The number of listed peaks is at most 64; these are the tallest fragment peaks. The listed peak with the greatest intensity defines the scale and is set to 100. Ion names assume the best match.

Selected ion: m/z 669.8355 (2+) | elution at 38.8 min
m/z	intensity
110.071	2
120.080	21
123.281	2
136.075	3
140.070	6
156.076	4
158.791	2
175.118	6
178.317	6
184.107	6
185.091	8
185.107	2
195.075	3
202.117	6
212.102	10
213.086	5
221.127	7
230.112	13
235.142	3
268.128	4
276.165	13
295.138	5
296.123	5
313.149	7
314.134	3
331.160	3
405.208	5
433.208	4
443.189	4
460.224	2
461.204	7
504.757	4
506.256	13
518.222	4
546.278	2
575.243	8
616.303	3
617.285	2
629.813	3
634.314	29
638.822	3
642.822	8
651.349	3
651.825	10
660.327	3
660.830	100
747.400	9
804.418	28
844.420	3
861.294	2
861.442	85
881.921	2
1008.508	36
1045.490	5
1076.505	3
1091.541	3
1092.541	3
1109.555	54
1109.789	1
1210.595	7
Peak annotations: y1 at 175.118, y2 at 276.165, y3 at 405.208, y4 at 506.256, y5 at 634.314, y6 at 747.400, y7 at 804.418, y8 at 861.442, y9 at 1008.508, y9^2 at 504.757, y10 at 1109.555, y11 at 1210.595, b2 at 230.112, b3 at 331.160, y5-H2O at 616.303, y5-NH3 at 617.285, y8-NH3 at 844.420, y10-H2O at 1091.541, y10-H2O^2 at 546.278, b2-H2O at 212.102, b2-NH3 at 213.086, b3-H2O at 313.149, b3-NH3 at 314.134, b4-NH3 at 461.204, b5-NH3 at 518.222, b6-NH3 at 575.243, b10-H2O at 1045.490, a2 at 202.117, parent-H2O^2 at 660.830, immonium F at 120.080, y10-H2O+i at 1092.541
Assignment: QTTFGGIQTETR
Reliability: 99%
Modifications: none | Monoisotopic mass: 1337.6575 Da | Mass error: -0.8 ppm | Explained intensity: 81% | Order taken from the database: none

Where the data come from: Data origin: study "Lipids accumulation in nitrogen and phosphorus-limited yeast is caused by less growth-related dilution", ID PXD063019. Organisms in this study: Yarrowia lipolytica and Rhodotorula toruloides. Digest: trypsin. Tandem mass spectra were obtained by HCD.